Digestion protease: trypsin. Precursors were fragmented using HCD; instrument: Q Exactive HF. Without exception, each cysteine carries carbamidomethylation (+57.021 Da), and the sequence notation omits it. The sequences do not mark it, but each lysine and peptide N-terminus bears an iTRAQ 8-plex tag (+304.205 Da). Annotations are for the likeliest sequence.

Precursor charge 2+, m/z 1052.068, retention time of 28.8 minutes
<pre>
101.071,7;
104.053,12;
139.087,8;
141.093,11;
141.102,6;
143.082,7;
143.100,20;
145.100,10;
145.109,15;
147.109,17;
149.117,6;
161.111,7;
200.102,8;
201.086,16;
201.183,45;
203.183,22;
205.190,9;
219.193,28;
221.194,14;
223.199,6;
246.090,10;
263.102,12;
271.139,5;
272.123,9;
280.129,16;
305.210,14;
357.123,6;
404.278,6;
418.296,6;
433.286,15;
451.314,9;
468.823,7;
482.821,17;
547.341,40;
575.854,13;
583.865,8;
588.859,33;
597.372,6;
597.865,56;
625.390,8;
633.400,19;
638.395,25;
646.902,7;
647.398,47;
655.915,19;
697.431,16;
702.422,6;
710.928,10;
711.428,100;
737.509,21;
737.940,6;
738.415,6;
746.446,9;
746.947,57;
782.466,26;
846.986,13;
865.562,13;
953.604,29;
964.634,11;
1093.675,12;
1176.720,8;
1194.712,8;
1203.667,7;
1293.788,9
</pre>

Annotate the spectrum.
280.129,y(2)
737.509,b(1)
865.562,b(2)
964.634,b(3)
1093.675,b(4)
1293.788,b(6)
647.398,b(6)++
711.428,b(7)++
746.947,b(8)++
782.466,b(9)++
846.986,b(10)++
263.102,y(2)-NH3
1176.720,b(5)-H2O
638.395,b(6)-H2O++
702.422,b(7)-H2O++
737.940,b(8)-H2O++
271.139,internal QAA
272.123,internal AAE
101.071,imm Q
104.053,imm M
305.210,tag ion

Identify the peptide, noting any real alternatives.
KQVETVQAAEMNF
Chance of being right: 0.99

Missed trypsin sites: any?
missed=1; after K1.

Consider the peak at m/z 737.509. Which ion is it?
You are looking at b(1) at m/z 737.509, which corresponds to the first residue (K), charge 1+.